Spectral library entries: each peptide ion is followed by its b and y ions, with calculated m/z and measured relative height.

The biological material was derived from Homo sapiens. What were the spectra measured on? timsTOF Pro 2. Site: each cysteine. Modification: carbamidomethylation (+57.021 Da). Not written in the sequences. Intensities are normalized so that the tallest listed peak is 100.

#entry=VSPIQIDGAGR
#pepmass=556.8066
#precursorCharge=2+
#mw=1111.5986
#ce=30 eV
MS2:
360.199 / 100.0 y4
475.226 / 89.4 y5
588.310 / 86.7 y6
716.369 / 96.0 y7
810.436 / 38.7 b8
829.453 / 14.7 y8
926.505 / 32.0 y9
1013.537 / 18.7 y10
END

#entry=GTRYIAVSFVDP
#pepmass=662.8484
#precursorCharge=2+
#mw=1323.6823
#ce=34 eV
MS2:
231.098 / 92.7 y2
591.325 / 51.2 b5
662.362 / 53.7 b6
761.430 / 24.4 b7
848.462 / 26.8 b8
995.531 / 100.0 b9
1094.599 / 87.8 b10
1166.620 / 29.3 y10
1209.626 / 26.8 b11
END

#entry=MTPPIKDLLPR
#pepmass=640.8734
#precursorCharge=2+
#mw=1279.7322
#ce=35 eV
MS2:
498.340 / 56.6 y4
613.367 / 65.8 y5
741.462 / 76.3 y6
854.546 / 29.0 y7
951.599 / 100.0 y8
1048.651 / 67.1 y9
1149.699 / 30.3 y10
END

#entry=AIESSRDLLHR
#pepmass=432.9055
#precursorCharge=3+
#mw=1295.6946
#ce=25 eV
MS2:
312.178 / 14.3 y2
405.241 / 20.1 y6^2
425.262 / 6.7 y3
448.757 / 13.8 y7^2
488.235 / 15.2 b5
492.273 / 37.1 y8^2
493.269 / 4.5 b9^2
538.346 / 26.3 y4
556.794 / 100.0 y9^2
561.799 / 26.8 b10^2
613.336 / 18.3 y10^2
653.373 / 4.9 y5
759.363 / 16.1 b7
END

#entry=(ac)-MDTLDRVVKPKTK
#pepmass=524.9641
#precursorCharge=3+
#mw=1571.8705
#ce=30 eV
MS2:
248.160 / 21.9 y2
289.085 / 10.5 b2
376.255 / 9.5 y3
390.133 / 42.8 b3
473.308 / 46.7 y4
478.324 / 100.0 y8^2
535.838 / 42.8 y9^2
592.380 / 47.6 y10^2
601.403 / 49.5 y5
642.904 / 12.4 y11^2
700.417 / 41.9 y12^2
700.472 / 38.1 y6
774.345 / 9.5 b6
972.482 / 21.9 b8
1100.577 / 21.9 b9
END

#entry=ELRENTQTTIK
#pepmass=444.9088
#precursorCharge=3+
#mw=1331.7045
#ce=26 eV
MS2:
260.197 / 85.5 y2
361.245 / 24.1 y3
462.292 / 59.0 y4
528.278 / 13.3 b4
545.796 / 68.7 y9^2
590.351 / 30.1 y5
602.338 / 16.9 y10^2
642.321 / 100.0 b5
691.398 / 37.4 y6
743.368 / 27.7 b6
END

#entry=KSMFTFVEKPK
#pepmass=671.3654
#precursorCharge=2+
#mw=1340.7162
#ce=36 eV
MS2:
244.166 / 25.6 y2
372.261 / 58.2 y3
494.243 / 67.4 b4
501.303 / 25.6 y4
595.291 / 55.8 b5
600.372 / 88.4 y5
841.428 / 51.2 b7
848.488 / 46.5 y7
1098.565 / 23.3 b9
1213.629 / 100.0 y10
END

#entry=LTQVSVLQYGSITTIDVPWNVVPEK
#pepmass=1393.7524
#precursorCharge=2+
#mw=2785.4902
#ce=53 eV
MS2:
276.155 / 87.0 y2
343.198 / 67.5 b3
373.208 / 92.2 y3
442.266 / 42.8 b4
472.277 / 66.2 y4
529.298 / 18.2 b5
628.366 / 14.3 b6
741.451 / 42.8 b7
869.509 / 28.6 b8
871.467 / 28.6 y7
968.520 / 100.0 y8
1067.588 / 57.1 y9
1176.626 / 27.3 b11
1182.615 / 33.8 y10
1289.710 / 29.9 b12
1390.758 / 33.8 b13
1497.795 / 48.0 y13
END

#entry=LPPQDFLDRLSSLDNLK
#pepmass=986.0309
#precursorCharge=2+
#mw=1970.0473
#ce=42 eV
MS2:
374.240 / 58.7 y3
689.383 / 100.0 y6
926.462 / 87.0 b8
1369.711 / 26.1 b12
1597.822 / 47.8 b14
END

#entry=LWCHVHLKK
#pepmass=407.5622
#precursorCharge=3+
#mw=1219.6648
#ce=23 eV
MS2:
300.171 / 46.3 b2
388.292 / 18.5 y3
461.258 / 20.4 y7^2
525.351 / 20.4 y4
537.787 / 20.4 b8^2
554.298 / 100.0 y8^2
597.260 / 18.5 b4
624.419 / 50.0 y5
761.478 / 98.1 y6
833.388 / 75.9 b6
921.509 / 62.9 y7
END

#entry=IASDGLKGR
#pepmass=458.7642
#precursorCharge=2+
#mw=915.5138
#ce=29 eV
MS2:
175.119 / 44.5 y1
360.235 / 41.1 y3
444.209 / 41.8 b5
530.341 / 100.0 y5
645.368 / 24.0 y6
732.400 / 26.0 y7
803.437 / 22.6 y8
END

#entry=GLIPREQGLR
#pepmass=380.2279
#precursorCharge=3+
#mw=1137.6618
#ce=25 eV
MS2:
288.203 / 48.1 y2
379.717 / 19.4 y6^2
426.240 / 46.3 b8^2
428.243 / 100.0 y7^2
473.283 / 72.2 y4
484.785 / 59.3 y8^2
537.351 / 9.3 b5
602.326 / 45.4 y5
END

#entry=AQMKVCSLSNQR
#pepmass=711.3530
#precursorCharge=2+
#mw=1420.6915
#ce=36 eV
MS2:
200.103 / 12.0 b2
303.178 / 5.0 y2
331.143 / 17.0 b3
459.238 / 16.5 b4
504.252 / 51.0 y4
558.307 / 51.0 b5
617.337 / 25.5 y5
704.369 / 15.0 y6
718.337 / 16.5 b6
805.370 / 11.0 b7
864.399 / 25.0 y7
963.468 / 100.0 y8
1091.563 / 27.5 y9
1119.529 / 10.5 b10
1222.603 / 13.5 y10
1247.587 / 6.0 b11
END